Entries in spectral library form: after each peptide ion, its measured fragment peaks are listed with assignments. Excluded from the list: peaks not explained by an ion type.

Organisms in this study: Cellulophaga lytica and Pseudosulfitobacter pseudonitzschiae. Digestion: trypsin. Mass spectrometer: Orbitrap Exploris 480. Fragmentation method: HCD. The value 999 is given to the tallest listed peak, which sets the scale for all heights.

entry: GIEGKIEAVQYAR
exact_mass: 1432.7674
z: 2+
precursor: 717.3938
mz: [102.0551, 136.0756, 143.1180, 171.1129, 175.1188, 186.1236, 187.0721, 229.1302, 246.1559, 297.1562, 299.2071, 300.1546, 315.1657, 357.1782, 409.2213, 428.2483, 467.2618, 485.2749, 520.2514, 537.2795, 539.3082, 558.8113, 567.8179, 570.3592, 580.3456, 598.3573, 623.3340, 632.3398, 636.3481, 688.8757, 707.3854, 727.3978, 798.4383, 818.4171, 836.4268, 897.5067, 949.5119, 1077.6047, 1134.6284, 1245.6536, 1263.6718]
I: [27, 16, 270, 181, 63, 227, 16, 12, 35, 98, 25, 80, 96, 54, 65, 50, 17, 93, 17, 146, 131, 16, 259, 41, 59, 213, 162, 276, 144, 19, 303, 75, 48, 38, 828, 31, 999, 115, 278, 21, 157]
ann: ["imm(E)", "imm(Y)", "a2", "b2", "y1", "internal GK", "internal EG", "y2-NH3", "y2", "internal EGK-H2O", "internal GKI", "b3", "internal EGK", "b4", "y3", "internal IEGK", "b5-H2O", "b5", "y4-NH3", "y4", "y9++", "y10-H2O++", "y10++", "a6", "b6-H2O", "b6", "y11-H2O++", "y11++", "y5", "y12++", "y6", "b7", "b8", "y7-H2O", "y7", "b9", "y8", "y9", "y10", "y11-H2O", "y11"]
ID confidence: high, 99%

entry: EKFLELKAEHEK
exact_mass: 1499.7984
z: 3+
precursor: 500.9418
mz: [102.0551, 110.0713, 120.0810, 129.1024, 130.0867, 147.1129, 233.1653, 240.1345, 243.1353, 258.1445, 261.1600, 276.1527, 371.1985, 387.2008, 390.2014, 405.2135, 413.2155, 427.7402, 467.1877, 483.2573, 492.2671, 494.9371, 495.2715, 542.2568, 548.8044, 595.2881, 604.3256, 613.2953, 622.3389, 629.3267, 677.8592, 686.3824, 741.3914, 854.4756]
I: [84, 51, 91, 999, 82, 168, 106, 233, 36, 90, 60, 51, 78, 83, 65, 37, 90, 150, 40, 121, 97, 450, 500, 47, 166, 38, 54, 361, 365, 78, 56, 46, 146, 87]
ann: ["a1", "imm(H)", "imm(F)", "y1-H2O", "y1-NH3", "y1", "internal FL-CO", "b2-H2O", "internal LE", "b2", "internal FL", "y2", "y6++", "b3-H2O", "internal FLE", "b3", "y3", "y7++", "internal AEHE", "y8-H2O++", "y8++", "precursor-H2O+++", "precursor-H2O+++ isotope", "y4", "y9++", "y5-H2O", "b10-H2O++", "y5", "y10++", "b5-H2O", "b11++", "y11++", "y6", "y7"]
ID confidence: high, 99%

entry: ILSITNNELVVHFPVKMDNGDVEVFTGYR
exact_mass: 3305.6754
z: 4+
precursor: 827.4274
mz: [120.0808, 136.0754, 199.1807, 227.1757, 296.1966, 314.2079, 496.2520, 643.3218, 742.3869, 871.4355, 913.9484, 960.8088, 961.1437, 970.5001, 987.4777, 1027.5156, 1056.0121, 1056.5098, 1105.5477, 1155.0857, 1211.6174, 1256.6021]
I: [234, 153, 999, 434, 194, 377, 115, 226, 184, 257, 246, 297, 597, 184, 173, 295, 219, 328, 185, 139, 150, 117]
ann: ["imm(F)", "imm(Y)", "a2", "b2", "b3-H2O", "b3", "y4", "y5", "y6", "y7", "y16++", "y25+++", "y25+++ isotope", "y8", "y17++", "y27+++", "y18++", "y18++ isotope", "y19++", "y20++", "y21++", "y11"]
ID confidence: high, 99%

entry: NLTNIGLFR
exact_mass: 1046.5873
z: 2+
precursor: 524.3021
mz: [120.0809, 175.1188, 187.1450, 198.0873, 200.1395, 211.1083, 215.1397, 216.0974, 228.1345, 305.1606, 311.1719, 312.1564, 322.1869, 329.1817, 401.7315, 402.2281, 425.2131, 426.2007, 435.2737, 443.2249, 475.2697, 492.2929, 515.3005, 515.7927, 556.3099, 605.3775, 702.3936, 719.4208, 802.4565, 803.4483, 820.4685, 933.5523]
I: [38, 55, 11, 12, 624, 32, 17, 48, 173, 17, 44, 20, 45, 57, 12, 12, 18, 14, 34, 16, 13, 396, 46, 21, 11, 142, 31, 375, 29, 44, 999, 18]
ann: ["imm(F)", "y1", "internal LT-CO", "internal TN-H2O", "a2", "b2-NH3", "internal LT", "internal TN", "b2", "y2-NH3", "b3-H2O", "b3-NH3", "y2", "b3", "y7-H2O++", "y7-NH3++", "b4-H2O", "b4-NH3", "y3", "b4", "y4-NH3", "y4", "precursor-H2O++", "precursor-NH3++", "b5", "y5", "y6-NH3", "y6", "y7-H2O", "y7-NH3", "y7", "y8"]
ID confidence: high, 99%

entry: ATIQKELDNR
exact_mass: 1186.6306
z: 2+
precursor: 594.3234
mz: [101.0710, 145.0972, 173.0920, 175.1192, 242.1495, 268.1649, 272.1355, 289.1620, 387.7064, 404.1889, 414.2342, 442.7337, 443.2253, 451.7382, 508.2804, 517.2728, 558.8043, 585.3156, 646.3159, 671.3729, 774.4108, 884.4604, 885.4373, 899.4851, 902.4706, 1015.5523]
I: [104, 96, 202, 169, 197, 310, 64, 991, 80, 96, 79, 243, 312, 167, 378, 202, 229, 405, 784, 100, 999, 94, 248, 294, 694, 247]
ann: ["imm(Q)", "a2", "b2", "y1", "internal IQ", "b3-H2O", "y2-NH3", "y2", "y6++", "y3", "b4", "y7-H2O++", "y7-NH3++", "y7++", "y8++", "y4", "y9++", "precursor-H2O++", "y5", "b6", "y6", "y7-H2O", "y7-NH3", "b8", "y7", "y8"]
ID confidence: high, 99%

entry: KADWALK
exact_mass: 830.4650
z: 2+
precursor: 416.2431
mz: [129.1023, 130.0862, 147.1129, 260.1980, 298.1393, 315.1674, 331.2318, 373.1495, 407.2357, 407.7277, 444.1868, 517.3167, 555.2558, 572.2786, 632.3394, 657.3706, 685.3611, 703.3790]
I: [958, 407, 684, 199, 87, 77, 79, 238, 165, 810, 202, 255, 189, 197, 274, 93, 137, 999]
ann: ["y1-H2O", "y1-NH3", "y1", "y2", "b3-NH3", "b3", "y3", "internal ADW", "precursor-H2O++", "precursor-NH3++", "internal ADWA", "y4", "b5-NH3", "b5", "y5", "a6", "b6", "y6"]
ID confidence: fairly high, 90%
Other contenders: EIIIESK (very low, 5%)